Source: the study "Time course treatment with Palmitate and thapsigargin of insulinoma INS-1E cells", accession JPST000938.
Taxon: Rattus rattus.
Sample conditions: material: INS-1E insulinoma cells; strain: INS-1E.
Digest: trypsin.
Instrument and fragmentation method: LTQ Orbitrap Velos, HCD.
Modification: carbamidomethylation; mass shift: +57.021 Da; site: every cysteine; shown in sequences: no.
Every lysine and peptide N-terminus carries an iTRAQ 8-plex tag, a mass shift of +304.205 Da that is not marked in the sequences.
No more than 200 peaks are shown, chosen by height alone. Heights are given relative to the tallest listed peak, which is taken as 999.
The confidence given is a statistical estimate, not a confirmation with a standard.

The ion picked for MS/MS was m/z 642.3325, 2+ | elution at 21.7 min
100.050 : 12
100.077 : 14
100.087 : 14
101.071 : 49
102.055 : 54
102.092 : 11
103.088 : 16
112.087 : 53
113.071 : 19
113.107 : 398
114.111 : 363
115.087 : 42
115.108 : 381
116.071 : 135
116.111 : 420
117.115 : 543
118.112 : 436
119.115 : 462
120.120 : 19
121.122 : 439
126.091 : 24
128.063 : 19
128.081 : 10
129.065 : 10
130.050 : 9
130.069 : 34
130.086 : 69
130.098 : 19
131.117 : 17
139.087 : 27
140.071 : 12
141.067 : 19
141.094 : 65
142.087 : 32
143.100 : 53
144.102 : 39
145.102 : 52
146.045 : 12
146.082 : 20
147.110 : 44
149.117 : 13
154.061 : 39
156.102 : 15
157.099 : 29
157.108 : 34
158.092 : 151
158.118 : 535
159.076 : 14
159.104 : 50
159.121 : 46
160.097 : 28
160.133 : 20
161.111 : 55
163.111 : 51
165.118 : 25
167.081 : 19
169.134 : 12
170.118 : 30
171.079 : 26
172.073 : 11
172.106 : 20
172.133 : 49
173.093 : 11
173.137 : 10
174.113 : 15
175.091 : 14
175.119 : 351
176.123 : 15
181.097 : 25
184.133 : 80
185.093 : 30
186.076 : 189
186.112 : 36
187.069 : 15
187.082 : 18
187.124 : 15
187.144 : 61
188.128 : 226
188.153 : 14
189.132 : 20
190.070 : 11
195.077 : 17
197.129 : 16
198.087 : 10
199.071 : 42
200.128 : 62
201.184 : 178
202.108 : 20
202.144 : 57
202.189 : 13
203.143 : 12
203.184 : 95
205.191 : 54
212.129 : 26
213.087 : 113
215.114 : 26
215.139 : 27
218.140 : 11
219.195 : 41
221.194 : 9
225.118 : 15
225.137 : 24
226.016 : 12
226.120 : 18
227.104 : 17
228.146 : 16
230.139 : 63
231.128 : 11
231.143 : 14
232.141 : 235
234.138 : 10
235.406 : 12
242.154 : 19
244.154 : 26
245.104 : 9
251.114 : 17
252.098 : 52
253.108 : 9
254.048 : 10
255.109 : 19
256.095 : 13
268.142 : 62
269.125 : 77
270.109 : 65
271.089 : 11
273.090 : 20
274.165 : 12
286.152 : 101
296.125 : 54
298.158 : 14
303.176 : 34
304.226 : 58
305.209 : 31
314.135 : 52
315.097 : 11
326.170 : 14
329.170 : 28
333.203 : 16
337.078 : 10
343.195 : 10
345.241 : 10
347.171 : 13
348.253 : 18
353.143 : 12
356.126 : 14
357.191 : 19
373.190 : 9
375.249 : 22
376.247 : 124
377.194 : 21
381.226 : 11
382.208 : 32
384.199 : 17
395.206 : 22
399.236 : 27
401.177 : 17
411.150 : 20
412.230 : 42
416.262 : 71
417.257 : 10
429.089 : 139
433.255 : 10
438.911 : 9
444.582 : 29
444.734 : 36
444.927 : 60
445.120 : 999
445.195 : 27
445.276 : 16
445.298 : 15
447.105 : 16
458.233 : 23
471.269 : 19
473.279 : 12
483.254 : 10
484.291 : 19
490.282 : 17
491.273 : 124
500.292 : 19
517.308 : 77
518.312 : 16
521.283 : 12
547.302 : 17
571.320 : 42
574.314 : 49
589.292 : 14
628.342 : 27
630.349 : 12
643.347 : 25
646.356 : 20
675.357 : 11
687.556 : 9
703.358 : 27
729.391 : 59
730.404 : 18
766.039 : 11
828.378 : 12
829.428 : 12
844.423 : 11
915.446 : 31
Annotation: 175.119 -> y1+ +R; 303.176 -> y2+ +Q; 416.262 -> y3+ +L; 517.308 -> y4+ +T; 646.356 -> y5+ +E; 376.247 -> b1+ +A; 491.273 -> b2+ +D; 157.108 -> y1-H2O+; 158.092 -> y1-NH3+; 286.152 -> y2-NH3+; 399.236 -> y3-NH3+; 628.342 -> y5-H2O+; 729.391 -> y6-CH4SO+; 844.423 -> y7-CH4SO+; 574.314 -> b3-CH4SO+; 703.358 -> b4-CH4SO+; 348.253 -> a1+; 101.071 -> Q immonium; 102.055 -> E immonium; 112.087 -> R-NH3 immonium; 305.209 -> tag ion; 113.107 -> tag reporter; 114.111 -> tag reporter; 115.108 -> tag reporter; 116.111 -> tag reporter; 117.115 -> tag reporter; 118.112 -> tag reporter; 119.115 -> tag reporter; 120.120 -> tag reporter; 121.122 -> tag reporter; 176.123 -> y1+ isotope; 518.312 -> y4+ isotope; 730.404 -> y6-CH4SO+ isotope
Candidates:
1. ADM[Oxidation]ETLQR (confident, 99%)
Modifications: oxidation on M3
Elemental formula: C45[13C]7H90N15[15N]O19S
Bonds covered: 7 of 7
Order not fixed by the main ion series: none